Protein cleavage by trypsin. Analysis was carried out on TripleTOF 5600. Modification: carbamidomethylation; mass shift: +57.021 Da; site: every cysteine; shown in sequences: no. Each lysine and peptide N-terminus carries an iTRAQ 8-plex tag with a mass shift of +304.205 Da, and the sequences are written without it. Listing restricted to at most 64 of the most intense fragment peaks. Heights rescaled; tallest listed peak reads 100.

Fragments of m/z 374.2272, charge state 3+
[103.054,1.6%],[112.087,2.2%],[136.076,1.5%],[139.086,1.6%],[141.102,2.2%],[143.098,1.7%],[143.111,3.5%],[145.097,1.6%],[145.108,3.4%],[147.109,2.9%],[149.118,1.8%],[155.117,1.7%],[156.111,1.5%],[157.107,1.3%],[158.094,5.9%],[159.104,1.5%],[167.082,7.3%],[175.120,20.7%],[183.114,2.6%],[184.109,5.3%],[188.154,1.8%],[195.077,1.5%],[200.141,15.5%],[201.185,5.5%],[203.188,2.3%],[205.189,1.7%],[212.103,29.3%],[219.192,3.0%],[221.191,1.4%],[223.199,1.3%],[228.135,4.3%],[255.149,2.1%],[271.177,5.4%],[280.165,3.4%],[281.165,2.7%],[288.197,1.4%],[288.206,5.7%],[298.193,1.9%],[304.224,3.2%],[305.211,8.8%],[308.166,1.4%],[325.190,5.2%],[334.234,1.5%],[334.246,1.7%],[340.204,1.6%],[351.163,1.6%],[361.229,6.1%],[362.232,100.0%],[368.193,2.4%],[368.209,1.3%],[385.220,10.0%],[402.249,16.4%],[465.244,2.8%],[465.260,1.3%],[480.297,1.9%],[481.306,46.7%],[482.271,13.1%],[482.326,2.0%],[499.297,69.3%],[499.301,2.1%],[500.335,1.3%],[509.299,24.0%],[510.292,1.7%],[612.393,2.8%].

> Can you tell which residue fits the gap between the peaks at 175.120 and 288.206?
The match is leucine or isoleucine (L/I): gap 113.086, residue mass 113.084.

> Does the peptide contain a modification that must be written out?
The answer is no.

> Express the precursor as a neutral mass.
1119.660 Da, found by subtracting 1.00728 from the m/z and multiplying the difference by 3.

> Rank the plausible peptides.
  GFIPNIR | 0.99

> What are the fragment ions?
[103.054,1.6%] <n/a>,[112.087,2.2%] <R-NH3 immonium>,[136.076,1.5%] <n/a>,[139.086,1.6%] <n/a>,[141.102,2.2%] <n/a>,[143.098,1.7%] <n/a>,[143.111,3.5%] <n/a>,[145.097,1.6%] <n/a>,[145.108,3.4%] <n/a>,[147.109,2.9%] <n/a>,[149.118,1.8%] <n/a>,[155.117,1.7%] <n/a>,[156.111,1.5%] <n/a>,[157.107,1.3%] <n/a>,[158.094,5.9%] <y1-NH3>,[159.104,1.5%] <n/a>,[167.082,7.3%] <n/a>,[175.120,20.7%] <y1>,[183.114,2.6%] <n/a>,[184.109,5.3%] <int PN-CO>,[188.154,1.8%] <n/a>,[195.077,1.5%] <n/a>,[200.141,15.5%] <int NI-CO>,[201.185,5.5%] <n/a>,[203.188,2.3%] <n/a>,[205.189,1.7%] <n/a>,[212.103,29.3%] <int PN>,[219.192,3.0%] <n/a>,[221.191,1.4%] <n/a>,[223.199,1.3%] <n/a>,[228.135,4.3%] <int NI>,[255.149,2.1%] <n/a>,[271.177,5.4%] <y2-NH3>,[280.165,3.4%] <n/a>,[281.165,2.7%] <n/a>,[288.197,1.4%] <n/a>,[288.206,5.7%] <y2>,[298.193,1.9%] <n/a>,[304.224,3.2%] <n/a>,[305.211,8.8%] <n/a>,[308.166,1.4%] <n/a>,[325.190,5.2%] <int IPN>,[334.234,1.5%] <a1>,[334.246,1.7%] <n/a>,[340.204,1.6%] <n/a>,[351.163,1.6%] <n/a>,[361.229,6.1%] <n/a>,[362.232,100.0%] <b1>,[368.193,2.4%] <n/a>,[368.209,1.3%] <n/a>,[385.220,10.0%] <y3-NH3>,[402.249,16.4%] <y3>,[465.244,2.8%] <n/a>,[465.260,1.3%] <n/a>,[480.297,1.9%] <n/a>,[481.306,46.7%] <a2>,[482.271,13.1%] <y4-NH3>,[482.326,2.0%] <n/a>,[499.297,69.3%] <y4>,[499.301,2.1%] <n/a>,[500.335,1.3%] <n/a>,[509.299,24.0%] <b2>,[510.292,1.7%] <n/a>,[612.393,2.8%] <y5>.